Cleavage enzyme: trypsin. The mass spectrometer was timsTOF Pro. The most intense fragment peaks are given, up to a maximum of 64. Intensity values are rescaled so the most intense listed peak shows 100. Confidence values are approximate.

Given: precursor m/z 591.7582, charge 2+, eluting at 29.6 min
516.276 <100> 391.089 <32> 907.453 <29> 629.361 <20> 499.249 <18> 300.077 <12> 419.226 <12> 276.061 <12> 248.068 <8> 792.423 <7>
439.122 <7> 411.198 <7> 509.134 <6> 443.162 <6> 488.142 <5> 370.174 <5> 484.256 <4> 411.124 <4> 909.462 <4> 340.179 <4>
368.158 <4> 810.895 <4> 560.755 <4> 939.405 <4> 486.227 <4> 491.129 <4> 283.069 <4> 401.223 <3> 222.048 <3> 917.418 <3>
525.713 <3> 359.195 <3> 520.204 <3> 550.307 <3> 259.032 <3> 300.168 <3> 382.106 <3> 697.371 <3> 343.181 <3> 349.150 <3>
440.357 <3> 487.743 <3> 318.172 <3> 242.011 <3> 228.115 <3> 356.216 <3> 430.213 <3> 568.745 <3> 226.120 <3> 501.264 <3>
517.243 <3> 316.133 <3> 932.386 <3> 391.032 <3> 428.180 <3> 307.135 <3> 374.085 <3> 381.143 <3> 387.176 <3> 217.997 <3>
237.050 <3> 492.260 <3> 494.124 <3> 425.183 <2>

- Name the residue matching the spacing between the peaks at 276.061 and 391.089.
  Observed 115.028, residue mass 115.027, matched to aspartate (D).

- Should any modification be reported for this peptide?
  Yes, the following: carbamidomethylation on C2.

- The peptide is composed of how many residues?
  Residue count: 10.

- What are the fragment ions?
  {"318.17": "y3 +GNK", "419.23": "y4 +T", "516.28": "y5 +P", "629.36": "y6 +L", "792.42": "y7 +Y", "907.45": "y8 +D", "276.06": "b2 +DC(+57.02)", "391.09": "b3 +D", "300.17": "y3-H2O", "499.25": "y5-NH3", "248.07": "a2", "370.17": "PTGN internal"}

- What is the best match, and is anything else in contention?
  - DC(+57.02)DYLPTGNK (0.99)

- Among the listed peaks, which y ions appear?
  y3, y4, y5, y6, y7 and y8.

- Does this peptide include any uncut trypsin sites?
  It has none.

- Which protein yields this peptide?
  Kininogen (LOC106584303, A0A1S3PBB7, Salmo salar), residues 101 to 110; it is shared, with other genes numbering 3.

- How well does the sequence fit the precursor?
  Referenced to the computed m/z of 591.7584, the error is -0.4 ppm.